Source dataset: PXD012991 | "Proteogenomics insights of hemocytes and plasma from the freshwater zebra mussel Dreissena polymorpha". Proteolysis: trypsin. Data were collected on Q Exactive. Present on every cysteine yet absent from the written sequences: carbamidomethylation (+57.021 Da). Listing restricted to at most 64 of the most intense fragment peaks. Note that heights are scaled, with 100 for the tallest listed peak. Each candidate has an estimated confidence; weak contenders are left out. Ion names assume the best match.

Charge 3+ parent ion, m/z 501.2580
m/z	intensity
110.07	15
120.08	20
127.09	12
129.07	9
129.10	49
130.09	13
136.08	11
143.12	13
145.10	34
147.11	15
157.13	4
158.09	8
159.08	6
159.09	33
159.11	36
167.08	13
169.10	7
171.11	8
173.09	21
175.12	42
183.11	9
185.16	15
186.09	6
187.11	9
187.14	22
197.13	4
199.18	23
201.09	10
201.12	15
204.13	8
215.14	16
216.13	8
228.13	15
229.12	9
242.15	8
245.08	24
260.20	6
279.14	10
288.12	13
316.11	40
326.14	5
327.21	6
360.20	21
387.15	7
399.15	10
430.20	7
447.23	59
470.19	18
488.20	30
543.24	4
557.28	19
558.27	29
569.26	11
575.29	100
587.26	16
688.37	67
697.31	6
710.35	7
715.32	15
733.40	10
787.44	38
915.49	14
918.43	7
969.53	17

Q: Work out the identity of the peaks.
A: 175.12: y1; 360.20: y3; 447.23: y4; 575.29: y5; 688.37: y6; 787.44: y7; 915.49: y8; 173.09: b2; 288.12: b3; 488.20: b5; 587.26: b6; 715.32: b7; 158.09: y1-17; 430.20: y4-17; 557.28: y5-18; 558.27: y5-17; 279.14: y5-18(2+); 399.15: b4-18; 470.19: b5-18; 569.26: b6-18; 145.10: a2; 143.12: int. AV-28; 171.11: int. AV; 186.09: int. GQ; 201.09: int. EA; 228.13: int. VQ; 242.15: int. IQ; 245.08: int. DE; 316.11: int. ADE; 327.21: int. VQV

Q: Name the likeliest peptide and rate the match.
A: TADEAVQVIQSGQR
P(correct): 0.99

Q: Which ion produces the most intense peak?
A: The peak at m/z 575.29 is assigned to y5, which represents the last 5 residues (QSGQR), charge 1+.

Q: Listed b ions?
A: b2, b3, b5, b6 and b7.

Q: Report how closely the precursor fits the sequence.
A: Calculated m/z 501.2584 implies an error of -0.7 ppm.

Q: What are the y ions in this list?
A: y1, y3, y4, y5, y6, y7 and y8.